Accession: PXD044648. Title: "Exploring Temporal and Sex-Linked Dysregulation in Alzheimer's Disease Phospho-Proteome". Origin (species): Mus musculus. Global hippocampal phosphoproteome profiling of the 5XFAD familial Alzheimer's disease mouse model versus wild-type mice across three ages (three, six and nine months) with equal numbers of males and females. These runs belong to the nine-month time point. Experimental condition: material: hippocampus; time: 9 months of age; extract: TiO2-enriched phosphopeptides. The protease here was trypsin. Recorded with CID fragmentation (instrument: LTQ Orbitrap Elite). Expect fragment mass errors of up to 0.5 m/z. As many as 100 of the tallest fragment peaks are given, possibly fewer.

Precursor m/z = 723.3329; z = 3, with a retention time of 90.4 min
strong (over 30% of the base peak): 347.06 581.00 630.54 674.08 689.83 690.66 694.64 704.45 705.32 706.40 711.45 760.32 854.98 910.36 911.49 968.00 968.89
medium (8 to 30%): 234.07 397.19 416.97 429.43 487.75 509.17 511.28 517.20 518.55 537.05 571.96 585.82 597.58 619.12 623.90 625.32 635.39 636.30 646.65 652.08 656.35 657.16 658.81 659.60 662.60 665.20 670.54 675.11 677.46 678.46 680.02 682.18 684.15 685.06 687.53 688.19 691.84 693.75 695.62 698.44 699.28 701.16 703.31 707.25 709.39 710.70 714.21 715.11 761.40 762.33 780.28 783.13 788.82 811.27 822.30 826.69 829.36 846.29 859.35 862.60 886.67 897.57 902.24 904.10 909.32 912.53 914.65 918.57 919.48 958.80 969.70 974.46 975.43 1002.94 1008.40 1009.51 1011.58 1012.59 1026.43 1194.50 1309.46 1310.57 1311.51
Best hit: DDLS[+79.9663]PTAEVWDVDQGLISK (high)
Calculated mass: 2166.9722 Da | Matched intensity: 48% | Bond coverage: 12 of 18 | Source protein: Striatin-3 (Strn3, Q9ERG2) | Position in protein: 331-349 | Organism: Mus musculus | Order not fixed by the main ion series: D1-S4, P5-A7, D13-Q14
Labelled peaks: 234.07 y2, 347.06 y3, 487.75 y9++, 517.20 y5, 581.00 y10++, 597.58 b10++, 630.54 y11++, 682.18 b7-H3PO4, 690.66 precursor-H3PO4+++, 694.64 y12++, 704.45 b12++, 760.32 y7, 761.40 y7 iso1, 780.28 b7, 811.27 b8-H3PO4, 829.36 y15++, 854.98 b15++, 859.35 y8, 862.60 b16-H3PO4++, 909.32 b8, 910.36 b9-H3PO4, 911.49 b16++, 968.00 b17++, 974.46 y9, 975.43 y9 iso1, 1008.40 b9, 1009.51 b9 iso1, 1011.58 b18++, 1194.50 b10, 1309.46 b11, 1310.57 b11 iso1